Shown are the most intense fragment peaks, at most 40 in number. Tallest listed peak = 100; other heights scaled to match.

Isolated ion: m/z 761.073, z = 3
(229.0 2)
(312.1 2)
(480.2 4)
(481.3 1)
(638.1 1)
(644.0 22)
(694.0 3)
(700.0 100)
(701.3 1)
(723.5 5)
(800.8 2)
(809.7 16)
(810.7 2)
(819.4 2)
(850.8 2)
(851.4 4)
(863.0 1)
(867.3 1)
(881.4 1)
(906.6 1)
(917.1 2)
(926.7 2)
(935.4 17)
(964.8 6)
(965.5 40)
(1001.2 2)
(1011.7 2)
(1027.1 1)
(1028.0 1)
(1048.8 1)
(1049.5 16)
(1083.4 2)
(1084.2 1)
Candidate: LAPAPVDPSVHKWFYISGSPL
ID confidence: 90%
Monoisotopic mass: 2280.1943 Da | Intensity explained: 75% | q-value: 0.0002 | Source protein: Inorganic pyrophosphatase (ppa1, P19117) | Species: Schizosaccharomyces pombe | Residues the ladder does not order: P3-A4, P5-D7, P8-S19, P20-L21
Annotation: b13²⁺ or y19³⁺ (700.0) | y17²⁺ (965.5) | y17³⁺ (644.0) | y14²⁺ (809.7) | y19²⁺ (1049.5) | y20³⁺ (723.5) | y2 (229.0)

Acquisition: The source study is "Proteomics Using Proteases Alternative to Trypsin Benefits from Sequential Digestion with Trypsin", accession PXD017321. Source organism: Schizosaccharomyces pombe OY26. Conditions of this sample: strain: oy26; material: whole cell lysate; extract: in-gel digest with GluC. Enzyme: Glu-C. The instrument was LTQ Orbitrap Elite, and the fragmentation method was CID. Expect fragment mass errors of up to 0.5 m/z.